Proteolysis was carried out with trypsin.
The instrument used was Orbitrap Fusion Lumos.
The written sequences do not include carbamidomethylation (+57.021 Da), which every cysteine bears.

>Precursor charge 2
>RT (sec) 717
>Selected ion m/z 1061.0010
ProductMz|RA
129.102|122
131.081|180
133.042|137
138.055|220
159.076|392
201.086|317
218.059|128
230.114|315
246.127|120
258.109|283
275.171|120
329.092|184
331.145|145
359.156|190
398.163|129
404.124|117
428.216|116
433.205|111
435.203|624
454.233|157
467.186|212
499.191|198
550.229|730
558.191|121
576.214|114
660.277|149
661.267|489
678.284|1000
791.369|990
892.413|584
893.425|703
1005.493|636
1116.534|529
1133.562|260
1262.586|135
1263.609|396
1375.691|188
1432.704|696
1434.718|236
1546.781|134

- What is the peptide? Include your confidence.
  SAAEGCLGLEQLTLQDCQK
Probability: 0.99
Not ruled out: none close

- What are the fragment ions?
  129.102 is y1-H2O | 131.081 is a2 | 133.042 is immonium C(cam) | 159.076 is b2 | 201.086 is internal AE | 218.059 is internal GC | 230.114 is b3 | 258.109 is internal EQ | 275.171 is y2 | 331.145 is internal GCL | 359.156 is b4 | 398.163 is b5-H2O | 404.124 is internal QDC | 428.216 is internal GLEQ | 435.203 is y3 | 550.229 is y4 | 558.191 is b6-H2O | 576.214 is b6 | 660.277 is y5-H2O | 661.267 is y5-NH3 | 678.284 is y5 | 791.369 is y6 | 892.413 is y7 | 1005.493 is y8 | 1116.534 is y9-NH3 | 1133.562 is y9 | 1262.586 is y10 | 1375.691 is y11 | 1432.704 is y12

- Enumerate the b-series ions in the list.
  b2, b3, b4 and b6.

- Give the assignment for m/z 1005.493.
  The identity of the m/z 1005.493 peak is y8: the last 8 residues (LTLQDCQK), charge 1+.

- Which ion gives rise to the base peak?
  m/z 678.284 is y5: the last 5 residues (QDCQK), charge 1+.